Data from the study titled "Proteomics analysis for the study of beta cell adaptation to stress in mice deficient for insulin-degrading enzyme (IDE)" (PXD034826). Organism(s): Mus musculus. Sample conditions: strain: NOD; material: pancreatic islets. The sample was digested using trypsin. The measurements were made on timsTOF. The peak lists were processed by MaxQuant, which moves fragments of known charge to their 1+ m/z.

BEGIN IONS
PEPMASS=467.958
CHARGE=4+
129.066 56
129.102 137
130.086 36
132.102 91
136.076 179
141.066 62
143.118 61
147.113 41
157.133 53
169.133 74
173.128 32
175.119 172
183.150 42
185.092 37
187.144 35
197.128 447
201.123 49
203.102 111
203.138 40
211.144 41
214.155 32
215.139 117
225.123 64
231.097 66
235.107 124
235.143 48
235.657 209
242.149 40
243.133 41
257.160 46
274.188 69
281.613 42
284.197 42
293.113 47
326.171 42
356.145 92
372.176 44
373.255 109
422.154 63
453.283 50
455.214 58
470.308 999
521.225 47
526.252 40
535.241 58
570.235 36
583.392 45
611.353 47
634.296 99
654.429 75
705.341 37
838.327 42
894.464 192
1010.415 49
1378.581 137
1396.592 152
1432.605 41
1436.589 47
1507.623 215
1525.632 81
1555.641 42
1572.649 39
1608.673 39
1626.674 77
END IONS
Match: ELTEEKETAFEFLSSA + a calcium ion in place of two protons (+37.947 Da) (site open) (40%)
Measured neutral mass: 1867.803 Da
Labelled peaks: 215.139 is a2; 225.123 is b2-H2O; 243.133 is b2; 326.171 is b3-H2O; 455.214 is b4-H2O; 838.327 is y7; 1010.415 is y9; 1378.581 is y12-H2O; 1396.592 is y12; 1507.623 is y13-H2O; 1525.632 is y13; 1608.673 is y14-H2O; 1626.674 is y14